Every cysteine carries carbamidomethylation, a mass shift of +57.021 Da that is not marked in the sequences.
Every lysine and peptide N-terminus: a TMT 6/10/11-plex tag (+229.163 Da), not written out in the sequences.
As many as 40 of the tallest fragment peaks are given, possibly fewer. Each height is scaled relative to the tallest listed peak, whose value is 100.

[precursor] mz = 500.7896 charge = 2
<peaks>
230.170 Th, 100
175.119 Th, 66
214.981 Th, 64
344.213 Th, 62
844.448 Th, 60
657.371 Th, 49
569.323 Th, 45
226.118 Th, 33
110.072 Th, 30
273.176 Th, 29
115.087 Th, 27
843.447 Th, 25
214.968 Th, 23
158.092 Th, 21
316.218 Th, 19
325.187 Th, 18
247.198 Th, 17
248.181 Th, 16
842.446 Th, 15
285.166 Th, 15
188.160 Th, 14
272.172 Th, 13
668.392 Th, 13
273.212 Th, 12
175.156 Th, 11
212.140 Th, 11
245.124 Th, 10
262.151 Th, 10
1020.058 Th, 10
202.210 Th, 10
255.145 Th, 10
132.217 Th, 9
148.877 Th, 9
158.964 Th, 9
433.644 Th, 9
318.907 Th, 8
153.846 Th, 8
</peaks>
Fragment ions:
| m/z | ion |
|---|---|
| 158.092 | y1-NH3+ |
| 175.119 | y1+ |
| 230.170 | tag ion |
| 245.124 | y2-NH3+ |
| 262.151 | y2+ |
| 316.218 | a1+ |
| 325.187 | int(PQV) |
| 344.213 | b1+ |
| 569.323 | b3+ |
| 657.371 | y6+ |
| 668.392 | b4+ |
Proposed sequence: NPQVASR
Estimated confidence: confident
Chemical formula: C39[13C]4H74N13[15N]O13 | Monoisotopic mass: 999.5664 Da | Precursor error: -1.8 ppm | Matched intensity: 46% | Precursor neutral mass: 999.565 Da

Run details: Proteolytic enzyme: trypsin.